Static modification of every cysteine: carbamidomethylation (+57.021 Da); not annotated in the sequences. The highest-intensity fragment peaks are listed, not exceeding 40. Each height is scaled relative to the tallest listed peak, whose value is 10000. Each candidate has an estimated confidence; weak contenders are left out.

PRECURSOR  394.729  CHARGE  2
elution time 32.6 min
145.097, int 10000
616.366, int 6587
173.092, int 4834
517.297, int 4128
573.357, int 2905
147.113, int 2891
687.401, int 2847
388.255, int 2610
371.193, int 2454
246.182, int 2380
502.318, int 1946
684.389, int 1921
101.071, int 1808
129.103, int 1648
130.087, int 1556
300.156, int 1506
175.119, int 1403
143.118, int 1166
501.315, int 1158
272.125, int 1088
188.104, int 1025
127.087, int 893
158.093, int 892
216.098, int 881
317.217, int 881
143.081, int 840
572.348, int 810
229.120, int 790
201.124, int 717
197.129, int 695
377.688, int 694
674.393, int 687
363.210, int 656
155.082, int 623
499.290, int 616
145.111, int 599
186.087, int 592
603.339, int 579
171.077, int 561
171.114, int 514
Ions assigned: 147.113 -> y1, 246.182 -> y2, 317.217 -> y3, 388.255 -> y4, 517.297 -> y5, 616.366 -> y6, 687.401 -> y7, 173.092 -> b2, 129.103 -> y1-H2O, 130.087 -> y1-NH3, 499.290 -> y5-H2O, 155.082 -> b2-H2O, 145.097 -> a2, 143.081 -> internal-AA, 143.118 -> internal-AV-CO, 171.114 -> internal-AV, 201.124 -> internal-VE-CO, 229.120 -> internal-VE, 272.125 -> internal-EAA, 300.156 -> internal-AVE, 371.193 -> internal-AVEA
Likeliest peptide: TAVEAAVK (confidence 99%)
Mods: none
Explained intensity: 71%
Bonds covered: 7 of 7
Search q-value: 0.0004
Protein: Probable 2-methylcitrate dehydratase (PDH1, Q12428)
Residues: 326-333
Protein's organism: Saccharomyces cerevisiae
Observed mass: 787.443 Da

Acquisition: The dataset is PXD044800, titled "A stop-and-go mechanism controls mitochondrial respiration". Species: Saccharomyces cerevisiae. Sample details: material: mitochondria. Digestion enzyme: trypsin. Analysis was carried out on Orbitrap Exploris 480.